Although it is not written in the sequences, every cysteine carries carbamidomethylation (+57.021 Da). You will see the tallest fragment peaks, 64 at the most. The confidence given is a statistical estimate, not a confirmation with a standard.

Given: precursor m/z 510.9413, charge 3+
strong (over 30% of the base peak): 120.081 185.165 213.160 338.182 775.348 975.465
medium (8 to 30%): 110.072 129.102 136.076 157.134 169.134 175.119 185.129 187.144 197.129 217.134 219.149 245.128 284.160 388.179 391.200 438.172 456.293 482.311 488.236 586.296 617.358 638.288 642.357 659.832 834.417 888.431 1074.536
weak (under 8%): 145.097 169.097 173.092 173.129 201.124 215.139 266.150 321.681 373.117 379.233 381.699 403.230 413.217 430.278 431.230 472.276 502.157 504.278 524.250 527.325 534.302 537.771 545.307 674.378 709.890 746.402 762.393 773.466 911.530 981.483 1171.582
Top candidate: IVFPVSIHNADYR (99%)
Molecular formula: C71H107N19O19; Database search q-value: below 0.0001; Protein's organism: Frankia alni
Marked peaks: y1 175.119 | y2 338.182 | y4 524.250 | y5 638.288 | y6 775.348 | y6++ 388.179 | y7 888.431 | y8 975.465 | y8++ 488.236 | y9 1074.536 | y9++ 537.771 | y10 1171.582 | y10++ 586.296 | y10+++ 391.200 | y11++ 659.832 | b2 213.160 | a2 185.165 | internal PV-CO 169.134 | internal SI-CO 173.129 | internal PV 197.129 | internal SI 201.124 | internal FP-CO 217.134 | internal FP 245.128 | internal PVS-H2O 266.150 | internal PVS 284.160 | internal FPVS 431.230 | internal HNAD 438.172 | internal PVSIH 534.302 | H immonium 110.072 | F immonium 120.081 | Y immonium 136.076

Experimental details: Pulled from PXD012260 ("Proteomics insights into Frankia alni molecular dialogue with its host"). Sample organism: Frankia alni ACN14a. The sample: strain: ACN14a. Protease: trypsin. Instrument of acquisition: Q Exactive.